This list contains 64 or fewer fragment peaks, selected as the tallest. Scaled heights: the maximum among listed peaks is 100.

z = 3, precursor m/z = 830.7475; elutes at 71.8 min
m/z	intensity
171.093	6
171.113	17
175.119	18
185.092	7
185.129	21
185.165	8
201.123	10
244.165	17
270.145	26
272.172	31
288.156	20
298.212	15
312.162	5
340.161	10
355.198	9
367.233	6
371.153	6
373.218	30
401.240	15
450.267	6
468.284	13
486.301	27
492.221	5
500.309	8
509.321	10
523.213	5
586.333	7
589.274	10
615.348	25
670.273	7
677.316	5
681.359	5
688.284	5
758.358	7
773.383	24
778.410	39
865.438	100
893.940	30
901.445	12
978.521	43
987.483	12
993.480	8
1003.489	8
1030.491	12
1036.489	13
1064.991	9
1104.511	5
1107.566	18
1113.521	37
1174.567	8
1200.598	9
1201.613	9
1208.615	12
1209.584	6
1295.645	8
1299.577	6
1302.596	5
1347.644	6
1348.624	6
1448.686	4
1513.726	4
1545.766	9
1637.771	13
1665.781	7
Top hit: ALLSTPNGAPDGTSTEISYEITPR, 99%
Modifications: none | Formula: C107H172N28O40 | Calculated mass: 2489.2286 Da | Backbone bonds with an ion: 13 of 23 | Protein match: Bromodomain adjacent to zinc finger domain protein 2A (Baz2a, Q91YE5) | Taxon: Mus musculus | Neutral mass: 2489.221 Da | Residues the ladder does not order: A1-L2, S4-A9, P10-T13, E20-I21
Annotated peaks:
m/z 865.438: y7
m/z 978.521: y8
m/z 778.410: y6
m/z 272.172: y2
m/z 373.218: y3
m/z 615.348: y5
m/z 185.129: b2
m/z 175.119: y1
m/z 1107.566: y9
m/z 298.212: b3
m/z 468.284: b5-H2O
m/z 1208.615: y10
m/z 340.161: PNGA internal
m/z 201.123: LS internal
m/z 1295.645: y11
m/z 1665.781: y15
m/z 371.153: PDGT internal
m/z 367.233: b4-H2O

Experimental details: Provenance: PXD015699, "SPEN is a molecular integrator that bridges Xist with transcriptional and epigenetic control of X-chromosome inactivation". The origin of the sample is Mus musculus. Recorded for this sample: material: nuclear extract; extract: GFP-trap immunoprecipitate. Proteins were cut into peptides with trypsin. MS2 spectra: HCD, acquired on Q Exactive HF-X.